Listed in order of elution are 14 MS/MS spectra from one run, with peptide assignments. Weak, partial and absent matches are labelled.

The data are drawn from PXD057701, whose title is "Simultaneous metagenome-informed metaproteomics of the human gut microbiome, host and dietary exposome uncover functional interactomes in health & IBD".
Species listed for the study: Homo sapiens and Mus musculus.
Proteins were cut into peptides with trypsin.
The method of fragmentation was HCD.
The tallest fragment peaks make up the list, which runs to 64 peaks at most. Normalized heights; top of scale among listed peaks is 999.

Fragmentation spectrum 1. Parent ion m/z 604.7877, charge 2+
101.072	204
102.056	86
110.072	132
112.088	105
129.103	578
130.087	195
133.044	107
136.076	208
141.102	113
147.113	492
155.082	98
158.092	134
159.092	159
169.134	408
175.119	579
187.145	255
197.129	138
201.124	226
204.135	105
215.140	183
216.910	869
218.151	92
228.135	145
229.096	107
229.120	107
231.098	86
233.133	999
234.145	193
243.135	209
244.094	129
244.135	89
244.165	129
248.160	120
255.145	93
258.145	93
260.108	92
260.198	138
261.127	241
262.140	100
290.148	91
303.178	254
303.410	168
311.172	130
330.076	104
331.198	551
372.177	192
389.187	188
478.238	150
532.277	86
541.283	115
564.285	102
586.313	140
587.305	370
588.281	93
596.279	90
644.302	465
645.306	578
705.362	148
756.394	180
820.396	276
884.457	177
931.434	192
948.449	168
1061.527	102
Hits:
1. M[Oxidation]LQDVQM[Oxidation]PSK, 99%
PTMs: oxidation on M1 and oxidation on M7
Molecular formula: C49H85N13O18S2
Bond coverage: 8 of 9
Organism: Mus musculus
Interpreted peaks:
y1+	147.113
y2+	234.145
y3+	331.198
y4+	478.238
y6+	705.362
y7+	820.396
y8+	948.449
y9+	1061.527
b2+	261.127
b3+	389.187
y1-H2O+	129.103
y1-NH3+	130.087
y5-H2O+	588.281
y7-CH4SO+	756.394
b2-CH4SO+	197.129
a2+	233.133
prec-NH3++	596.279
Imm-Q	101.072

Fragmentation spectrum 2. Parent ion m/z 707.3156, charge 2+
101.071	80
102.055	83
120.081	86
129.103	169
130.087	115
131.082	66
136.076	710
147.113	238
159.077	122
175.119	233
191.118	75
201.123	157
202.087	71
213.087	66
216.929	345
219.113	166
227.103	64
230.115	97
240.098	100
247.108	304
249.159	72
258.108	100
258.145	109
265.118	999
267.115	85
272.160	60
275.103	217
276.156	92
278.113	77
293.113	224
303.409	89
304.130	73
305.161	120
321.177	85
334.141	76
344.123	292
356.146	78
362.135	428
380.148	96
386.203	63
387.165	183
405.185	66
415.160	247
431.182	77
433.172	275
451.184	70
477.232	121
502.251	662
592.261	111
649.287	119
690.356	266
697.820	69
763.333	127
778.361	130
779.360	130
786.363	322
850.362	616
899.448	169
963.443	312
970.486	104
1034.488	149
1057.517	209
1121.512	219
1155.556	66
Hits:
1. EYSALSNM[Oxidation]PEEK, 99%
PTMs: oxidation on M8
Molecular formula: C59H92N14O24S
Bond coverage: 9 of 11
Organism: Mus musculus
Interpreted peaks:
y1+	147.113
y2+	276.156
y4+	502.251
y5+	649.287
y6+	763.333
y7+	850.362
y8+	963.443
y9+	1034.488
y10+	1121.512
b2+	293.113
b3+	380.148
b4+	451.184
y1-H2O+	129.103
y1-NH3+	130.087
y2-H2O+	258.145
y7-CH4SO+	786.363
y8-CH4SO+	899.448
y9-CH4SO+	970.486
y10-CH4SO+	1057.517
b2-H2O+	275.103
b3-H2O+	362.135
b4-H2O+	433.172
a1+	102.055
a2+	265.118
SA-CO internal	131.082
SA internal	159.077
LS internal	201.123
PE internal	227.103
SAL internal	272.160
PEE internal	356.146
ALSN internal	386.203
Imm-Y	136.076

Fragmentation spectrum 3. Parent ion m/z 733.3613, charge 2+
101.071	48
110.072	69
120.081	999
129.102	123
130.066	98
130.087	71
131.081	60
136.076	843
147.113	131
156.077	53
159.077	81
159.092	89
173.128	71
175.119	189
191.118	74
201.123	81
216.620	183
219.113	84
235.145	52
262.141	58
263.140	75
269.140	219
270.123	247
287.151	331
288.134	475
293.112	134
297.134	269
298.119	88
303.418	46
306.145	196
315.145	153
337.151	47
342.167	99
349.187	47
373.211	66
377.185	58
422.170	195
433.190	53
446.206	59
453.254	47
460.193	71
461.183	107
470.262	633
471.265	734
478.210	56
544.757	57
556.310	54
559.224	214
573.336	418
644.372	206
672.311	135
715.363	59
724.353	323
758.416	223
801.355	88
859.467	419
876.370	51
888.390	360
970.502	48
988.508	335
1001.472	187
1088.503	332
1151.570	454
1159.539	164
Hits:
1. QWYETNAPSTIR, 99%
PTMs: none
Molecular formula: C65H96N18O21
Bond coverage: 7 of 11
Organism: Mus musculus
Interpreted peaks:
y1+	175.119
y5+	573.336
y6+	644.372
y7+	758.416
y8+	859.467
y9+	988.508
y10+	1151.570
b2+	315.145
b3+	478.210
y5-NH3+	556.310
y9-H2O+	970.502
b2-H2O+	297.134
b2-NH3+	298.119
b3-H2O+	460.193
b3-NH3+	461.183
a1+	101.071
a2+	287.151
prec-H2O++	724.353
Imm-Y	136.076
Imm-W	159.092
Apparently also in the isolation window: GTFASLSELHC[Carbamidomethyl]DK (2+, m/z 732.84): y1+ 147.113, b2+ 159.077, y2+ 262.141, b3+ 306.145, b4+ 377.185, y3+ 422.170, y5+ 672.311, y6+ 801.355, y7+ 888.390, y8+ 1001.472, y9+ 1088.503, y10+ 1159.539

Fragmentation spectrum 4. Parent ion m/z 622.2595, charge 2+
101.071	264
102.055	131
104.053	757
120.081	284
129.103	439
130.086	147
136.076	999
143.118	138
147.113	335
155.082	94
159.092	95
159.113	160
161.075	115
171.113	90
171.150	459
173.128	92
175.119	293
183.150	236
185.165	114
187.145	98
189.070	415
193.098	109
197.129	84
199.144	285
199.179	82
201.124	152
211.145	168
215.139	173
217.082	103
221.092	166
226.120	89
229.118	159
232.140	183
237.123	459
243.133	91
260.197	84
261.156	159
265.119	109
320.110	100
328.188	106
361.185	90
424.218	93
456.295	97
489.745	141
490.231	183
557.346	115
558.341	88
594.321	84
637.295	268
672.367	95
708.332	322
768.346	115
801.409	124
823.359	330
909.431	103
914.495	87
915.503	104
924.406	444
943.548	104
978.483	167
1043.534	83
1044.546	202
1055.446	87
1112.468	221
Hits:
1. MGMTDAFEEGR, 99%
PTMs: none
Molecular formula: C50H78N14O19S2
Bond coverage: 10 of 10
Organism: Mus musculus
Interpreted peaks:
y1+	175.119
y2+	232.140
y3+	361.185
y4+	490.231
y5+	637.295
y6+	708.332
y7+	823.359
y8+	924.406
y9+	1055.446
y10+	1112.468
b2+	189.070
b3+	320.110
a2+	161.075
Imm-E	102.055
Imm-M	104.053
Imm-F	120.081

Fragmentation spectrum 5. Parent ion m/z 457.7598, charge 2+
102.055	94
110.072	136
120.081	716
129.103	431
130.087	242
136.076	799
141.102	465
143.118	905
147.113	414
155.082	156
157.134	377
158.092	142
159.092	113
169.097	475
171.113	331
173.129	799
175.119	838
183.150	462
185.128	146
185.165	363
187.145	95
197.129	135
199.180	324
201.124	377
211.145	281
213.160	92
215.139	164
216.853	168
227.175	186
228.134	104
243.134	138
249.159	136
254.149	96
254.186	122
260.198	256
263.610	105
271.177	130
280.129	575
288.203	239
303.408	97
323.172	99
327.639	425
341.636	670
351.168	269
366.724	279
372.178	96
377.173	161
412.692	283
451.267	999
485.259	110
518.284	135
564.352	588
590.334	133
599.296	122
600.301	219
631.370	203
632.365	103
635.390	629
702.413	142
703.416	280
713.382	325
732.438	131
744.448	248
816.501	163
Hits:
1. [Gln->pyro-Glu]-QAPAIYLR, 99%
PTMs: cyclisation to pyroglutamate on the N-terminus
Molecular formula: C43H67N11O11
Bond coverage: 6 of 7
Interpreted peaks:
y1+	175.119
y2+	288.203
y3+	451.267
y4+	564.352
y5+	635.390
y6+	732.438
y6++	366.724
b3+	280.129
b4+	351.168
y1-NH3+	158.092
y2-NH3+	271.177
a2+	155.082
a4+	323.172
Imm-Y	136.076

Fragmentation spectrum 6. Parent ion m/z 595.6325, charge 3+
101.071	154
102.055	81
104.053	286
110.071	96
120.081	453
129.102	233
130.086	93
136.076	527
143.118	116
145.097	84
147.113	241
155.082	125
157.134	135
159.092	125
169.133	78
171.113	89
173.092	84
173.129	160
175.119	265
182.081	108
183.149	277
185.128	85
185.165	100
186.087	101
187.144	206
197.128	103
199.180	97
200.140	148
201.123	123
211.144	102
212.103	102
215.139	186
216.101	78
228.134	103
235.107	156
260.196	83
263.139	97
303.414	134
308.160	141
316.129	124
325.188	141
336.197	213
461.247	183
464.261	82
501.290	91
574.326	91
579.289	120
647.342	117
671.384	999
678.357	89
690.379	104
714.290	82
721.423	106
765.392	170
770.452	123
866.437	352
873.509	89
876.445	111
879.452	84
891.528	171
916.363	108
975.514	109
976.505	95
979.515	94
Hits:
1. NIC[Carbamidomethyl]PNDMAVVPITANR, 99%
PTMs: carbamidomethylation on C3
Molecular formula: C74H125N23O24S2
Bond coverage: 8 of 15
Organism: Mus musculus
Interpreted peaks:
y1+	175.119
y4+	461.247
y5+	574.326
y6+	671.384
y6++	336.197
y7+	770.452
b2+	228.134
b6+	714.290
b8+	916.363
a2+	200.140
Imm-M	104.053

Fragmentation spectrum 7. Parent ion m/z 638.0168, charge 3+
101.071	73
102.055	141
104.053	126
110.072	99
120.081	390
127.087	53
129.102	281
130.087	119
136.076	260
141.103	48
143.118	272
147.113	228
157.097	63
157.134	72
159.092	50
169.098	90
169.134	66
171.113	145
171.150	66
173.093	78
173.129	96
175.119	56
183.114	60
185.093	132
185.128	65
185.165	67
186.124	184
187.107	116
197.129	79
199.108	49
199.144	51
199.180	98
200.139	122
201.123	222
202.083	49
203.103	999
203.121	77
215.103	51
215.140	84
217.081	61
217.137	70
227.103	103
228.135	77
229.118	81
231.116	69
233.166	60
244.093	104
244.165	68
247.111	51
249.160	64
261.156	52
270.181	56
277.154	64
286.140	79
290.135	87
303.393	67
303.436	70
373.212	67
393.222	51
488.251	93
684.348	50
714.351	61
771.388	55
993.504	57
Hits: no confident match

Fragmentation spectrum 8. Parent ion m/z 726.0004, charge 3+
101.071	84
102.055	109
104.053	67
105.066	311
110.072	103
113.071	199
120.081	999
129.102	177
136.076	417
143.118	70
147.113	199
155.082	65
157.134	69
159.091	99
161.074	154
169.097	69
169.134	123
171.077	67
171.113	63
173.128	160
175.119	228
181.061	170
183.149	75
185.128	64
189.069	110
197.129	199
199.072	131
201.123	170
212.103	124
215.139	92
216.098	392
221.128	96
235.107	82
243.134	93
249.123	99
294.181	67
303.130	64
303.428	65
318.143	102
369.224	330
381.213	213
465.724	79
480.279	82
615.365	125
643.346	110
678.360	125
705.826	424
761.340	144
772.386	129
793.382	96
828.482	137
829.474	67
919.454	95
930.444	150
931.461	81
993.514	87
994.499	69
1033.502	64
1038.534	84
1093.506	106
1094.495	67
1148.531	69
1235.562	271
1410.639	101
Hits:
1. GMFTSIEPGYYHDGEFGIR, 90%
PTMs: none
Molecular formula: C99H138N24O30S
Bond coverage: 7 of 18
Organism: Mus musculus
Interpreted peaks:
y1+	175.119
y6+	678.360
y7+	793.382
y8+	930.444
y8++	465.724
y9+	1093.506
y12+	1410.639
y12++	705.826
b2+	189.069
y13-H2O++	761.340
a2+	161.074
PGY internal	318.143
Imm-E	102.055
Imm-M	104.053
Imm-H	110.072
Imm-F	120.081
Imm-Y	136.076
Apparently also in the isolation window: SQSDNFEYVSFK (2+, m/z 725.83): y1+ 147.113, b2+ 216.098, y2+ 294.181, b3+ 303.130, y3+ 381.213, y4+ 480.279, y5+ 643.346, y6+ 772.386, y7+ 919.454, y8+ 1033.502, y9+ 1148.531, y10+ 1235.562

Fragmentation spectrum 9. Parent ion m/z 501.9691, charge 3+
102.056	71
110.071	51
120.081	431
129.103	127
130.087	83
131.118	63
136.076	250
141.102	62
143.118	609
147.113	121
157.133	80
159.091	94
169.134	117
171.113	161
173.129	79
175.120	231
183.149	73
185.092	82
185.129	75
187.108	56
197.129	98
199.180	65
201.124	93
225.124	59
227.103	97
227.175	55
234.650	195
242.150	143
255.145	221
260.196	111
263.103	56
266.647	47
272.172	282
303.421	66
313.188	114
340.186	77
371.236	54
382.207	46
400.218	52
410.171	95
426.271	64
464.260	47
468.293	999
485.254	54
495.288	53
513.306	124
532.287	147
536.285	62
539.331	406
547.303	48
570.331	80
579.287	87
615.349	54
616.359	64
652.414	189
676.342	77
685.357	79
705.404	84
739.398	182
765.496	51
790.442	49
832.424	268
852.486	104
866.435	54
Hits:
1. LQALSPELLAPVPR, 99%
PTMs: none
Molecular formula: C69H118N18O19
Bond coverage: 10 of 13
Organism: Mus musculus
Interpreted peaks:
y1+	175.120
y2+	272.172
y4+	468.293
y4++	234.650
y5+	539.331
y6+	652.414
y7+	765.496
b2+	242.150
b3+	313.188
b4+	426.271
b5+	513.306
b7+	739.398
b8+	852.486
y2-NH3+	255.145
b2-NH3+	225.124
b5-H2O+	495.288
AL-CO internal	157.133
PV-CO internal	169.134
LS-CO internal	173.129
SP internal	185.092
AL internal	185.129
PV internal	197.129
LL-CO internal	199.180
LS internal	201.124
PE internal	227.103
LL internal	227.175
PEL internal	340.186
QALS internal	400.218
Imm-E	102.056

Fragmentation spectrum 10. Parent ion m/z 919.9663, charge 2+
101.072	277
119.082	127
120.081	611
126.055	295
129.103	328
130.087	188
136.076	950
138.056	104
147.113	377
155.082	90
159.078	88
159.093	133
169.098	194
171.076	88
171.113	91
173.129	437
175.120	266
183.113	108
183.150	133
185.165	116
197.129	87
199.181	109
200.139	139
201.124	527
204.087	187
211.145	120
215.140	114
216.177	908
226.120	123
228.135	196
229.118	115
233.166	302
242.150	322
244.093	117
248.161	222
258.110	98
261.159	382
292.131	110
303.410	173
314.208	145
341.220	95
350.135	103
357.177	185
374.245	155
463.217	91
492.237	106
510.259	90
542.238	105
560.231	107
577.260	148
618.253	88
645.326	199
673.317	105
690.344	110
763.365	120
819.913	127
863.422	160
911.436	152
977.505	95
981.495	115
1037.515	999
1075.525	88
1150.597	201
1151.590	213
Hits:
1. SILQDMGIKDVFDETK, 90%
PTMs: none
Molecular formula: C80H131N19O28S
Bond coverage: 6 of 15
Organism: Mus musculus
Interpreted peaks:
y1+	147.113
y2+	248.161
y8+	981.495
y10+	1151.590
y13++	763.365
y14++	819.913
b2+	201.124
b3+	314.208
y1-H2O+	129.103
y1-NH3+	130.087
b2-H2O+	183.113
a2+	173.129
LQD internal	357.177
Imm-Q	101.072
Imm-F	120.081

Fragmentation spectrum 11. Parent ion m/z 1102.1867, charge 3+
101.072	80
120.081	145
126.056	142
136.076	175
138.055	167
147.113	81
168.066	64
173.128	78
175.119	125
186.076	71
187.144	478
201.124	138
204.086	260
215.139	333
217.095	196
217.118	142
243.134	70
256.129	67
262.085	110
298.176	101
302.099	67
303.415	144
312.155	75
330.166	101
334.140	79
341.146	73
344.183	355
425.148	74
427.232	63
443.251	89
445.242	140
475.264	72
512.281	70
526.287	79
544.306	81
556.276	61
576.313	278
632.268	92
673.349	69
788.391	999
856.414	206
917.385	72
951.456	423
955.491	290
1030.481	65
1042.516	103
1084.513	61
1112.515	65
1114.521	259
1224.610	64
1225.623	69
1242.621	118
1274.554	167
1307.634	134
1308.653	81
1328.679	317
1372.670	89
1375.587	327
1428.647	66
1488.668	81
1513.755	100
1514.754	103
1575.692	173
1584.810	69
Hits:
1. SPIFGPQEVSSIEGDSVSITC[Carbamidomethyl]YYPDTSVNR, 99%
PTMs: carbamidomethylation on C21
Molecular formula: C143H218N36O52S
Bond coverage: 16 of 29
Organism: Mus musculus
Interpreted peaks:
y1+	175.119
y4+	475.264
y5+	576.313
y7+	788.391
y8+	951.456
y9+	1114.521
y10+	1274.554
y11+	1375.587
y12+	1488.668
y13+	1575.692
b3+	298.176
b4+	445.242
b8+	856.414
b9+	955.491
b10+	1042.516
b12+	1242.621
b4-H2O+	427.232
b11-NH3+	1112.515
b12-H2O+	1224.610
b12-NH3+	1225.623
SI-CO internal	173.128
IT-CO internal	187.144
SI internal	201.124
IT internal	215.139
IE internal	243.134
TC[Carbamidomethyl] internal	262.085
EGD internal	302.099
SIE-H2O internal	312.155
SIE internal	330.166
TC[Carbamidomethyl]Y internal	425.148
Imm-Q	101.072
Imm-F	120.081
Imm-Y	136.076

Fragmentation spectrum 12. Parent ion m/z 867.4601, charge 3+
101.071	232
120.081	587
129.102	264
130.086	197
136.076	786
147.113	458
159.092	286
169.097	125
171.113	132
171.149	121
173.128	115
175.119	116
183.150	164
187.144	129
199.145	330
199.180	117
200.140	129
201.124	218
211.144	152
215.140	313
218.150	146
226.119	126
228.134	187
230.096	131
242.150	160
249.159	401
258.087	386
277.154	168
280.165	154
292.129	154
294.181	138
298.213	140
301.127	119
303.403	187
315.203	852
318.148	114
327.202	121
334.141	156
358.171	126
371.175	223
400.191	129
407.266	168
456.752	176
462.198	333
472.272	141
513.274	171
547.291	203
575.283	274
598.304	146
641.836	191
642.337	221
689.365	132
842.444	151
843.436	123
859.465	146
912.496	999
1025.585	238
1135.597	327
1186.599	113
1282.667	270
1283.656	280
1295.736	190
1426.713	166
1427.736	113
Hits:
1. LYQGNLAVTTLGSPC[Carbamidomethyl]LPWNSLPAK, 90%
PTMs: carbamidomethylation on C15
Molecular formula: C118H186N30O34S
Bond coverage: 10 of 23
Organism: Mus musculus
Interpreted peaks:
y1+	147.113
y2+	218.150
y3+	315.203
y8+	912.496
y8++	456.752
y9+	1025.585
y11+	1282.667
y11++	641.836
y13+	1426.713
b2+	277.154
b6+	689.365
b8+	859.465
y1-H2O+	129.102
y1-NH3+	130.086
y2-H2O+	200.140
y2-NH3+	201.124
b8-NH3+	842.444
a2+	249.159
PA internal	169.097
AV internal	171.113
LP-CO internal	183.150
TL-CO internal	187.144
LP internal	211.144
TL internal	215.140
NL internal	228.134
YQ internal	292.129
WN internal	301.127
PC[Carbamidomethyl]L internal	371.175
PWNSL internal	598.304
Imm-Q	101.071
Imm-Y	136.076
Imm-W	159.092
y11++ iso1	642.337

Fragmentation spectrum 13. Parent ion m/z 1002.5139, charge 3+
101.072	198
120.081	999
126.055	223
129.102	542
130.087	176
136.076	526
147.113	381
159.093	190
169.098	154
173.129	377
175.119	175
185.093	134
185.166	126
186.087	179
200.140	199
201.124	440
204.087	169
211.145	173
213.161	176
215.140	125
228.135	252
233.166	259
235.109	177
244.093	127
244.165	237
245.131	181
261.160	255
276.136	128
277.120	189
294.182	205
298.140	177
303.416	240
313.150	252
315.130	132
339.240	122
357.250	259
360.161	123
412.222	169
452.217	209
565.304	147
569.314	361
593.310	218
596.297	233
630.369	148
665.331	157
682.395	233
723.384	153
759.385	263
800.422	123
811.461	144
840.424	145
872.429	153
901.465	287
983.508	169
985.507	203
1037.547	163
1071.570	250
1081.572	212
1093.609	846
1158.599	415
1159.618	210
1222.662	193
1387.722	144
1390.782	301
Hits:
1. FSGPLKPM[Oxidation]TFSIFEGQEPSQVIFQFK, 90%
PTMs: oxidation on M8
Molecular formula: C142H209N31O39S
Bond coverage: 8 of 25
Organism: Mus musculus
Interpreted peaks:
y1+	147.113
y2+	294.182
y4+	569.314
y5+	682.395
y9+	1093.609
y10+	1222.662
b2+	235.109
b6+	630.369
y1-H2O+	129.102
y1-NH3+	130.087
b11-H2O++	596.297
PSQ internal	313.150
EGQ internal	315.130
PLK internal	339.240
PSQV internal	412.222
Imm-Q	101.072
Imm-F	120.081

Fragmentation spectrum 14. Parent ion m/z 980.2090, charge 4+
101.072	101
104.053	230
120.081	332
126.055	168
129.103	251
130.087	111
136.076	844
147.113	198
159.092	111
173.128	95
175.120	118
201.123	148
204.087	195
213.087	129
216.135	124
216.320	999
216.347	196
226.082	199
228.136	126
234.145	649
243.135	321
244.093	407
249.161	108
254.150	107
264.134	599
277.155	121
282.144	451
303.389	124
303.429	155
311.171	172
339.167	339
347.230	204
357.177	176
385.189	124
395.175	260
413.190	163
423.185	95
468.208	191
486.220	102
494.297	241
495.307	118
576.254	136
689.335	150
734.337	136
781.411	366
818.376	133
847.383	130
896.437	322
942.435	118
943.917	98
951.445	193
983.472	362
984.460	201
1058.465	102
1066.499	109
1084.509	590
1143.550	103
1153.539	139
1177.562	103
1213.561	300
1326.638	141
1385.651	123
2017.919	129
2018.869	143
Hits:
1. ENLEFTMTNNGHTVSIDLPPSMYLETSDGTEFISK, 90%
PTMs: none
Molecular formula: C170H261N41O61S2
Bond coverage: 15 of 34
Interpreted peaks:
y1+	147.113
y2+	234.145
y3+	347.230
y4+	494.297
y7+	781.411
y8+	896.437
y9+	983.472
y10+	1084.509
y11+	1213.561
y12+	1326.638
y17++	951.445
b2+	244.093
b3+	357.177
b4+	486.220
b6+	734.337
y1-H2O+	129.103
y1-NH3+	130.087
y2-H2O+	216.135
y10-H2O+	1066.499
y17-H2O++	942.435
b2-H2O+	226.082
b3-H2O+	339.167
b4-H2O+	468.208
b17-NH3++	943.917
TV-CO internal	173.128
TV internal	201.123
NL internal	228.136
LE internal	243.135
YL-CO internal	249.161
PPS-H2O internal	264.134
YL internal	277.155
PPS internal	282.144
PPSMYL internal	689.335
Imm-M	104.053
Imm-F	120.081
Imm-Y	136.076